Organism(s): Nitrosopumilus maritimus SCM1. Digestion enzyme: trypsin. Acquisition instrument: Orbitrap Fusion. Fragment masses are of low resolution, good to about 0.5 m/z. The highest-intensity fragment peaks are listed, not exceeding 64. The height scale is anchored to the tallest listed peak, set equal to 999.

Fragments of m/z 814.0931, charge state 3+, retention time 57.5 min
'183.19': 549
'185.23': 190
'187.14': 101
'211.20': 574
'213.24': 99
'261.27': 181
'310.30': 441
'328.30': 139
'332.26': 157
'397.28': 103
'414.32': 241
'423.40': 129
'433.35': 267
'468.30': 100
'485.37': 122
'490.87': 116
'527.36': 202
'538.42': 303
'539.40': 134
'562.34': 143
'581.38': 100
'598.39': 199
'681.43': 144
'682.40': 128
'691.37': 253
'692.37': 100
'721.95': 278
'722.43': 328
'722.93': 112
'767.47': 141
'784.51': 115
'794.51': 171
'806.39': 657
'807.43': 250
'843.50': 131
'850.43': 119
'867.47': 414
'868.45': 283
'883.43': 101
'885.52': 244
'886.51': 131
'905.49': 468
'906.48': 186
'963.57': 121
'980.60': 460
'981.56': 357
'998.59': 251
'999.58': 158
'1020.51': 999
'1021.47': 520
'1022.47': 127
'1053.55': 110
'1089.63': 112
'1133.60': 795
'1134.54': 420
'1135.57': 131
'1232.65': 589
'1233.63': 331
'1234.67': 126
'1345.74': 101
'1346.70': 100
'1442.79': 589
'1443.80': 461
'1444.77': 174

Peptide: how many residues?
It has 22 residues.

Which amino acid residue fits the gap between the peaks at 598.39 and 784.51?
The two peaks differ by 186.12; this matches tryptophan (W), residue mass 186.08.

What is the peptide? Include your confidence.
1. LANDLAWTIPIVLDVDEETANK (very high)

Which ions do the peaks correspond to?
185.23 is b2 | 261.27 is y2 | 332.26 is y3 | 397.28 is b4-NH3 | 414.32 is b4 | 433.35 is y4 | 527.36 is b5 | 562.34 is y5 | 581.38 is b6-NH3 | 598.39 is b6 | 691.37 is y6 | 692.37 is y6 isotope | 721.95 is y13 2+ | 767.47 is b7-NH3 | 784.51 is b7 | 806.39 is y7 | 807.43 is y7 isotope | 867.47 is b8-H2O | 885.52 is b8 | 886.51 is b8 isotope | 905.49 is y8 | 906.48 is y8 isotope | 980.60 is b9-H2O | 981.56 is b9-H2O isotope | 998.59 is b9 | 999.58 is b9 isotope | 1020.51 is y9 | 1021.47 is y9 isotope | 1133.60 is y10 | 1134.54 is y10 isotope | 1232.65 is y11 | 1233.63 is y11 isotope | 1345.74 is y12 | 1346.70 is y12 isotope | 1442.79 is y13 | 1443.80 is y13 isotope

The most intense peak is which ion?
At m/z 1020.51 the ion is y9, which denotes the last 9 residues (DVDEETANK), charge 1+.

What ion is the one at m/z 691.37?
You are looking at y6 at m/z 691.37, which corresponds to the last 6 residues (EETANK), charge 1+.

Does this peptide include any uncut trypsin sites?
Count: 0.